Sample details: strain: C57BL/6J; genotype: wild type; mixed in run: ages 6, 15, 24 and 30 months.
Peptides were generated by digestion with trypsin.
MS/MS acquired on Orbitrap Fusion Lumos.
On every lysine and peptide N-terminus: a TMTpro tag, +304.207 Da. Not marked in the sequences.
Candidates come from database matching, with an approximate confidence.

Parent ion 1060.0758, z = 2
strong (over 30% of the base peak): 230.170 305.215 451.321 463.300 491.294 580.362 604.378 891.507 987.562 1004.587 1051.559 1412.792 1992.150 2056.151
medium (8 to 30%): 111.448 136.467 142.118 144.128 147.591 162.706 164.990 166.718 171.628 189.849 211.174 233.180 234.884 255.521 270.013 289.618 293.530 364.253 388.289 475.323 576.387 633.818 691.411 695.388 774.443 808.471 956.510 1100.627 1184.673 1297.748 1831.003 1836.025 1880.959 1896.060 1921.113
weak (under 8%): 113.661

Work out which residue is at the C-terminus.
Residue: lysine (K).

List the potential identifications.
WLSM[Oxidation]NVLM[Oxidation]LDEK (almost certain, 99%)

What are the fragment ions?
491.294 is b1; 580.362 is y2; 463.300 is a1; 451.321 is y1; 604.378 is b2; 987.562 is b6-CH4SO; 305.215 is cleaved tag; 891.507 is y5-CH4SO; 1051.559 is b6; 695.388 is y3; 808.471 is y4; 691.411 is b3; 774.443 is b4-CH4SO; 576.387 is a2

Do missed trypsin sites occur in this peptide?
No missed sites.

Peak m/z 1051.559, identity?
m/z 1051.559 is assigned as b6, that is, the first 6 residues (WLSMNV), charge 1+.

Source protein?
Glycine amidinotransferase, mitochondrial (Gatm, Q9D964), residues 357 to 368.